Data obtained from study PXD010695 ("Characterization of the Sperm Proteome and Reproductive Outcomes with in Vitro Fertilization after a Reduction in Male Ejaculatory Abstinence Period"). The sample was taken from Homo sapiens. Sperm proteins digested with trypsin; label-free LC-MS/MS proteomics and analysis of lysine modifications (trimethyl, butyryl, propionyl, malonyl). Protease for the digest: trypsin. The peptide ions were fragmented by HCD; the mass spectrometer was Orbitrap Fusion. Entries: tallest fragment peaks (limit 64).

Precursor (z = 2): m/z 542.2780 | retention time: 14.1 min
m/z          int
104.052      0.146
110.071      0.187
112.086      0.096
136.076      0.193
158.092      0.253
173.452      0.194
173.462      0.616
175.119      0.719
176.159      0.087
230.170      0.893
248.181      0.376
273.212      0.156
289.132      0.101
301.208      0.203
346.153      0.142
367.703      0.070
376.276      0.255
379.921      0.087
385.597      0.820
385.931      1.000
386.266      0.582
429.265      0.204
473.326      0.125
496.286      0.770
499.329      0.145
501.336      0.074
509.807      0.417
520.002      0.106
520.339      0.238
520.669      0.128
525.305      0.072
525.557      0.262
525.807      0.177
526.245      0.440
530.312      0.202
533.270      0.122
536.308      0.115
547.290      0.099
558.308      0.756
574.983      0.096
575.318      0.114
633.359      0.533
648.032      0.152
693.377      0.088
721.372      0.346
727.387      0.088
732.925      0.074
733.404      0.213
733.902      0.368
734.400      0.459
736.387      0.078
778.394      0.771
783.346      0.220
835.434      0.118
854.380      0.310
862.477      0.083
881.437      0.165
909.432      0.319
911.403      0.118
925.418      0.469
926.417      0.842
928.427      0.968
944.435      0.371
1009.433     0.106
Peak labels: 175.119 = y1 +R, 526.245 = y4 +YGM, 783.346 = y6 +QE, 301.208 = b1 +(tmt)-A, 429.265 = b2 +Q, 558.308 = b3 +E, 721.372 = b4 +Y, 778.394 = b5 +G, 909.432 = b6 +M, 158.092 = y1-NH3, 289.132 = y2-NH3, 346.153 = y3-NH3, 273.212 = a1, 530.312 = a3, 693.377 = a4, 881.437 = a6, 533.270 = prec-H2O^2, 104.052 = imm M, 112.086 = imm R-NH3, 136.076 = imm Y, 230.170 = tag ion
Proposed peptide: (tmt)-AQEYGMR (0.99)
Modified residues: a TMT 6/10/11-plex tag on the N-terminus
Theoretical neutral mass: 1082.5382 Da
Species: Homo sapiens
Precursor neutral mass: 1082.541 Da
Residues whose order the peaks leave open: none